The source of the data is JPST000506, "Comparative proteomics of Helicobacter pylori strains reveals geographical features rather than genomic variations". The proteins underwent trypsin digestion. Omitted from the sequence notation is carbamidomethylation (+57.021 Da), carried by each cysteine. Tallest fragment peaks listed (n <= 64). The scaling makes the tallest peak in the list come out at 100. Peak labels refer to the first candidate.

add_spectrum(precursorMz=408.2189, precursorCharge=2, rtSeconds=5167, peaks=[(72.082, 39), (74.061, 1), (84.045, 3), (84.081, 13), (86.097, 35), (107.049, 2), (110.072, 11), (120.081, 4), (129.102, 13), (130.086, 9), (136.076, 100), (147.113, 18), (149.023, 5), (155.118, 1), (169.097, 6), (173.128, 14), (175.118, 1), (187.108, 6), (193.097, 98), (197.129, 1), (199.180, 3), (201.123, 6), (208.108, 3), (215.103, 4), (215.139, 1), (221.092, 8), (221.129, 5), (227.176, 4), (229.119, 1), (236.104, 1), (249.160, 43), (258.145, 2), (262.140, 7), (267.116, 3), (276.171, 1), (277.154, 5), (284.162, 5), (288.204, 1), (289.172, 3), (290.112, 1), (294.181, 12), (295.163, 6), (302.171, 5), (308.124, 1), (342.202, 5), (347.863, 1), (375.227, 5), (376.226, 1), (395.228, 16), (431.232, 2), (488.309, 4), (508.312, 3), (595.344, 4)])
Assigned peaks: 147.113 is y1 +K; 294.181 is y2 +F; 395.228 is y3 +T; 508.312 is y4 +I; 595.344 is y5 +S; 221.092 is b2 +GY; 308.124 is b3 +S; 129.102 is y1-H2O; 130.086 is y1-NH3; 276.171 is y2-H2O; 277.154 is y2-NH3; 289.172 is y5-H2O^2; 290.112 is b3-H2O; 193.097 is a2; 173.128 is internal SI-CO; 197.129 is internal IT-H2O; 201.123 is internal SI; 215.139 is internal IT; 284.162 is internal SIT-H2O; 302.171 is internal SIT; 74.061 is imm. T; 84.081 is imm. K-NH3; 86.097 is imm. L/I; 120.081 is imm. F; 136.076 is imm. Y
Candidate peptides:
1. GYSITFK (0.99)
Formula: C39H58N8O11
Calculated mass: 814.4225 Da
Share of listed intensity explained: 68%
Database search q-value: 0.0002
Precursor neutral mass: 814.423 Da